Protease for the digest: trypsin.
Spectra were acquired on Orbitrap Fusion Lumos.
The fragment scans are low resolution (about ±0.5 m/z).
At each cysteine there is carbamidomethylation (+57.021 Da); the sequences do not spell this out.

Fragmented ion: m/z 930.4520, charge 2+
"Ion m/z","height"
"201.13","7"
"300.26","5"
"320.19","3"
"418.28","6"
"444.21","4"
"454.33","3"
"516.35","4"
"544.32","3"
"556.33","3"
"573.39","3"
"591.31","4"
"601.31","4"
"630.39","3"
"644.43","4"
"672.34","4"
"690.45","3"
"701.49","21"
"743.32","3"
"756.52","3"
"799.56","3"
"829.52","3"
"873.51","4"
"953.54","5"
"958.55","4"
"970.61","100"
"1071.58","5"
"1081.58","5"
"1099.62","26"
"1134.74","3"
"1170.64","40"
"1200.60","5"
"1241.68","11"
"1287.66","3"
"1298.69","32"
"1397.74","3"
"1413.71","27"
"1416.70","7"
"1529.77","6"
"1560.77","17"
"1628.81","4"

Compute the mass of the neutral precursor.
The value is 1858.889 Da, the product of (m/z − 1.00728) and 2.

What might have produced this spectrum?
EAVFDGAAEPGDALVGWR (99%)

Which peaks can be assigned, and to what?
201.13 b2
300.26 b3
418.28 y3
544.32 b5-H2O
591.31 a6
601.31 b6-H2O
630.39 y5
672.34 b7-H2O
690.45 b7
701.49 y6
743.32 b8-H2O
799.56 y7-NH3
873.51 y8
953.54 y9-NH3
970.61 y9
1081.58 y10-H2O
1099.62 y10
1170.64 y11
1241.68 y12
1298.69 y13
1413.71 y14
1560.77 y15

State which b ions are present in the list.
b2, b3 and b7.